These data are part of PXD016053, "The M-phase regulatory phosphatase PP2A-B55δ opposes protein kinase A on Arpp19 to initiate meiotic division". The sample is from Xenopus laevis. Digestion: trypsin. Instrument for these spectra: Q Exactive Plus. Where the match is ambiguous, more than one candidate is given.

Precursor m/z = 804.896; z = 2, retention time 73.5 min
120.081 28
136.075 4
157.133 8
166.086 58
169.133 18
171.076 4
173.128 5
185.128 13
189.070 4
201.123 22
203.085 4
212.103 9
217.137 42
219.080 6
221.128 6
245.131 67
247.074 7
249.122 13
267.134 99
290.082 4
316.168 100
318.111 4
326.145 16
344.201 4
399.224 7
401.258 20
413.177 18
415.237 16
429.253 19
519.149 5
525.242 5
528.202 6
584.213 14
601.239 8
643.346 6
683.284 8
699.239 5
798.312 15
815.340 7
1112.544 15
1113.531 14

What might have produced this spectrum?
IMAIVDPNNSGMVTF, 90%

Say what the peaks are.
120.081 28 immonium F
136.075 4 unassigned
157.133 8 internal AI-CO
166.086 58 y1
169.133 18 unassigned
171.076 4 unassigned
173.128 5 internal VT-CO
185.128 13 internal AI
189.070 4 internal GM
201.123 22 internal VT
203.085 4 internal MA
212.103 9 internal PN
217.137 42 a2
219.080 6 unassigned
221.128 6 unassigned
245.131 67 b2
247.074 7 unassigned
249.122 13 y2-H2O
267.134 99 y2
290.082 4 unassigned
316.168 100 b3
318.111 4 unassigned
326.145 16 internal PNN
344.201 4 unassigned
399.224 7 internal AIVD
401.258 20 a4
413.177 18 internal PNNS
415.237 16 internal MAIV
429.253 19 b4
519.149 5 unassigned
525.242 5 unassigned
528.202 6 unassigned
584.213 14 unassigned
601.239 8 internal PNNSGM
643.346 6 b6
683.284 8 unassigned
699.239 5 unassigned
798.312 15 unassigned
815.340 7 unassigned
1112.544 15 b11
1113.531 14 unassigned

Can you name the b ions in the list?
b2, b3, b4, b6 and b11.

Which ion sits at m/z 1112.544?
Peak at m/z 1112.544, assigned b11: the first 11 residues (IMAIVDPNNSG), charge 1+.

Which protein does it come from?
Actinin alpha 4 S homeolog isoform X2 (actn4.S, A0A8J1LN98), residues 829 to 843; number of other genes with the same peptide: 3.